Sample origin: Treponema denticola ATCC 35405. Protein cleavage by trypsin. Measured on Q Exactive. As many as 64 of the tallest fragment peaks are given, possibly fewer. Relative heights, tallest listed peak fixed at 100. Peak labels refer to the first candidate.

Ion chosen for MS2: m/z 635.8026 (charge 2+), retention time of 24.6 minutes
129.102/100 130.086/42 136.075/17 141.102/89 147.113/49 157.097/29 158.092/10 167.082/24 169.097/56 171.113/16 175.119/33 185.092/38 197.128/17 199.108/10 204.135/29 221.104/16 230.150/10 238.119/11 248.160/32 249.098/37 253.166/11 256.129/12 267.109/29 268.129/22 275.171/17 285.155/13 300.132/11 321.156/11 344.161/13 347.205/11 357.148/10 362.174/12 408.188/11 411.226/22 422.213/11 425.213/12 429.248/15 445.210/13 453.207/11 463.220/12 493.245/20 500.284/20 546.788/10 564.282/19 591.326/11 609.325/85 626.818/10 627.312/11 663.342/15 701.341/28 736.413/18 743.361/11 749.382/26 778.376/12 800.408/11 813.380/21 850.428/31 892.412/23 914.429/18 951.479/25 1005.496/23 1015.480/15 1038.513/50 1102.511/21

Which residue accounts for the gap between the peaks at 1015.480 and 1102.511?
Subtraction gives 87.031, which matches the residue mass of serine (S) (87.032).

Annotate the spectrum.
- y1, 147.113
- y2, 248.160
- y3, 411.226
- y5, 609.325
- y7, 813.380
- y8, 914.429
- y9, 1015.480
- y10, 1102.511
- b2, 169.097
- b3, 256.129
- y1-H2O, 129.102
- y1-NH3, 130.086
- y2-H2O, 230.150
- y7-CH4SO, 749.382
- y8-CH4SO, 850.428
- y9-CH4SO, 951.479
- y10-CH4SO, 1038.513
- b3-H2O, 238.119
- a2, 141.102
- int PTY-H2O, 344.161
- int PTY, 362.174
- int PTYT, 463.220
- Y immonium, 136.075

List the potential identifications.
APSTTGM[+15.9949]PTYTK
Assignment confidence: confident, 99%

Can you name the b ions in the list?
b2 and b3.

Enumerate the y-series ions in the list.
y1, y2, y3, y5, y7, y8, y9 and y10.